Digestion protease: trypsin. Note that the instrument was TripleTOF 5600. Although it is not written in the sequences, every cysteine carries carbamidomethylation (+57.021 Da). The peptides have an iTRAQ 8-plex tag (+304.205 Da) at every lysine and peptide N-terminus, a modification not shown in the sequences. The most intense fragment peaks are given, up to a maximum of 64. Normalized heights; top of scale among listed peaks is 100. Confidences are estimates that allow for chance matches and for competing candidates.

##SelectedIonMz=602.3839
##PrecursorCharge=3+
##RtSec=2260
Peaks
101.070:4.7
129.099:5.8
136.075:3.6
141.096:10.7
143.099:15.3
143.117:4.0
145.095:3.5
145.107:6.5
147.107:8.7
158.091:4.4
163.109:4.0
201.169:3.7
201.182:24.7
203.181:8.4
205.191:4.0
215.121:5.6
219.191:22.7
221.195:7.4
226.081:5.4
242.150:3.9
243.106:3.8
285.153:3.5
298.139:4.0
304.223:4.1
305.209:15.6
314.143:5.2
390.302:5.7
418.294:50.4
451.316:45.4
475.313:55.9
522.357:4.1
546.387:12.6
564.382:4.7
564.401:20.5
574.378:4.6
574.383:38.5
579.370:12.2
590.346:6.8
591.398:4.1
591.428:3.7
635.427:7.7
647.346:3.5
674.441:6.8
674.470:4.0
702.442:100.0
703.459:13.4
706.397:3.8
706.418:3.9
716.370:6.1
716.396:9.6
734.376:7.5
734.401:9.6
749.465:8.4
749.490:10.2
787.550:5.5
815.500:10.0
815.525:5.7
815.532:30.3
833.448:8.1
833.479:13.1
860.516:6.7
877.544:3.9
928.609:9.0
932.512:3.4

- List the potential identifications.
  IGVQIIQNALK, 99%

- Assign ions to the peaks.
  immonium Q at 101.07, int QI at 242.15, int QN at 243.11, int GVQ at 285.15, cleaved tag at 305.21, int QNA at 314.14, a1 at 390.30, b1 at 418.29, y1 at 451.32, b2 at 475.31, a3 at 546.39, y2 at 564.40, b3 at 574.38, b4 at 702.44, b5 at 815.53, y5-NH3 at 860.52, y5 at 877.54, b6 at 928.61

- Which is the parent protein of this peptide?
  Chaperonin CPN60-2 (Ahy_B09g098392, A0A444XRR7), residues 469 to 479; number of other genes with the same peptide: 3.

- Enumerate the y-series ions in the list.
  y1, y2 and y5.

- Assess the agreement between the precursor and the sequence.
  From the calculated m/z, 602.3871, an error of -5.4 ppm follows.

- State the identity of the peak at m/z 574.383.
  Ion b3 is the peak at m/z 574.383: the first 3 residues (IGV), charge 1+.